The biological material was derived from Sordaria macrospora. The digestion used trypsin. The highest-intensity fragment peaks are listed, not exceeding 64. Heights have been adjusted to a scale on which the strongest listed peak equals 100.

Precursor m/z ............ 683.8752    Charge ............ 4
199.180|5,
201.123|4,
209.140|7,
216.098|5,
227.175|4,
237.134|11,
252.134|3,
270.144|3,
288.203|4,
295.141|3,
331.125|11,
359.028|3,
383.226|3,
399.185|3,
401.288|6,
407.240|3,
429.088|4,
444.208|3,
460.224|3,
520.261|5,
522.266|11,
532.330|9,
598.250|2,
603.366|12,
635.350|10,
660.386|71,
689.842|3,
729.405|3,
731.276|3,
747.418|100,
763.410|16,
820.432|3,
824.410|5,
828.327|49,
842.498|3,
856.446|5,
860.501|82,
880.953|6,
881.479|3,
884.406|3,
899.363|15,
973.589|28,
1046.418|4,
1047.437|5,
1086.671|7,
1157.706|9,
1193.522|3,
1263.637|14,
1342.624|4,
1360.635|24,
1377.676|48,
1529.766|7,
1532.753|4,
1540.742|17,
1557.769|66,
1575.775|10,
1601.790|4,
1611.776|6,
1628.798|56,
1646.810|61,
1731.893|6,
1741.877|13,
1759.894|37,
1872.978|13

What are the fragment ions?
199.180: int LL-CO
201.123: int LS
209.140: a2
216.098: int SGA
227.175: int LL
237.134: b2
252.134: int PTA-H2O
270.144: int PTA
288.203: y2
383.226: int PTAL
401.288: y3
407.240: b4
444.208: int KDEA
522.266: b5
532.330: y4
603.366: y5
635.350: b6
660.386: y6
729.405: y7-H2O
747.418: y7
763.410: b7
820.432: b8
842.498: y8-H2O
860.501: y8
973.589: y9
1086.671: y10
1157.706: y11
1263.637: b12
1377.676: b13
1557.769: b15-H2O
1575.775: b15
1628.798: b16-H2O
1646.810: b16
1731.893: a17
1741.877: b17-H2O
1759.894: b17
1872.978: b18

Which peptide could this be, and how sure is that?
HVGLDIQGKDEANPTALLLSGAMLLR, near certain

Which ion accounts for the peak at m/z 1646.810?
The peak at m/z 1646.810 belongs to b16, i.e. the first 16 residues (HVGLDIQGKDEANPTA), charge 1+.

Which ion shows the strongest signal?
What appears at m/z 747.418 is y7, namely the last 7 residues (SGAMLLR), charge 1+.

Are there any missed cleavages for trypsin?
It contains 1, located after K9.